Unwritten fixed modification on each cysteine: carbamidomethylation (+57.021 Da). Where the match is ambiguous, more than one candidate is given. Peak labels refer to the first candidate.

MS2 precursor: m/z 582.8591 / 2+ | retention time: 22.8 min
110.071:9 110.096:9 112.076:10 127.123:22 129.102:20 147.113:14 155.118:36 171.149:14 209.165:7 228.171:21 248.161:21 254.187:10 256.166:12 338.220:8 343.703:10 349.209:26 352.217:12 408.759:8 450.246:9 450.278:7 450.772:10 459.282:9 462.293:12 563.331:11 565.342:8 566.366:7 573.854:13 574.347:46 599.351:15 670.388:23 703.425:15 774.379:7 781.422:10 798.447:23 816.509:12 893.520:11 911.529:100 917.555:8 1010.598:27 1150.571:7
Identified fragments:
147.113,y1
248.161,y2
349.209,y3
462.293,y4
599.351,y5
670.388,y6
798.447,y7
911.529,y8
1010.598,y9
155.118,b1
254.187,b2
566.366,b5
703.425,b6
352.217,b6++
816.509,b7
408.759,b7++
917.555,b8
459.282,b8++
129.102,y1-H2O
781.422,y7-NH3
893.520,y8-H2O
343.703,b6-NH3++
450.278,b8-H2O++
450.772,b8-NH3++
127.123,a1
573.854,precursor-H2O++
574.347,precursor-NH3++
450.246,LQAH internal
110.071,imm(H)
Putative peptide: (+26.02)-KVLQAHLTTK
Match probability: 90%
Precursor mass error: +0.9 ppm
Intensity explained: 83%
From protein: Secretion system C-terminal sorting domain-containing protein (Fjoh_0547, A5FMH8)
Location: 73-82
Taxon: Flavobacterium johnsoniae
Measured neutral mass: 1163.704 Da
Residues the ladder does not order: none

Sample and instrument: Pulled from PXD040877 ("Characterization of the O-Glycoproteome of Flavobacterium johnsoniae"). The sample was obtained from Flavobacterium johnsoniae UW101. Conditions of this sample: strain: UW101; extract: SDS-PAGE gel bands, trypsin digest. Enzyme used for proteolysis: trypsin. The experiment used Orbitrap Fusion Lumos as its mass spectrometer.